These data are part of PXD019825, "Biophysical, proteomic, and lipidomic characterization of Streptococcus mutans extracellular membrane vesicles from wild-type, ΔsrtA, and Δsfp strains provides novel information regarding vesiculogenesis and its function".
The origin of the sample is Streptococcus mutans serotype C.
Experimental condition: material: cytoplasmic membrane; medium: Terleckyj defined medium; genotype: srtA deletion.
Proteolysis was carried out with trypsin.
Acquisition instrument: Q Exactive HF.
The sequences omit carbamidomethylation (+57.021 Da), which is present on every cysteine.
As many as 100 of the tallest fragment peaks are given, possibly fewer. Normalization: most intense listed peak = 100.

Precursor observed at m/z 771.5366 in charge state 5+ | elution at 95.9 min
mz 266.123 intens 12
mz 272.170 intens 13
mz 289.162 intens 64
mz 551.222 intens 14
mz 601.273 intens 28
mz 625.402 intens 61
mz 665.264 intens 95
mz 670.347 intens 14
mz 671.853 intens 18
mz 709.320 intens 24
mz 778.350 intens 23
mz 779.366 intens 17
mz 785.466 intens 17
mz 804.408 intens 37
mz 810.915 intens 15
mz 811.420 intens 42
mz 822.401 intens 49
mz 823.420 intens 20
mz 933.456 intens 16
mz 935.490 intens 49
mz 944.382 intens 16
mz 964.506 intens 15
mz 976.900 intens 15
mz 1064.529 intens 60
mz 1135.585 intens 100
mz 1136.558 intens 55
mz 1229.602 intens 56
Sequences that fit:
#1 AANDHLSILEAWSYDDTPYLHDDGDNM(+15.99)INM(+15.99)DNR (very likely, 90%)
Modified residues: oxidation on M27 and oxidation on M30
Calculated mass: 3852.6268 Da
Precursor mass error: +5.1 ppm
Explained intensity: 55%
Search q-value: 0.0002
Stretches of unproven order: A1-S7, W12-M27, M30-D31, N32-R33
Fragment annotation: y2 at 289.162 | y4 at 551.222 | y5 at 665.264 | y6 at 778.350 | b7 at 709.320 | b8 at 822.401 | b9 at 935.490 | b10 at 1064.529 | b11 at 1135.585 | b8-H2O at 804.408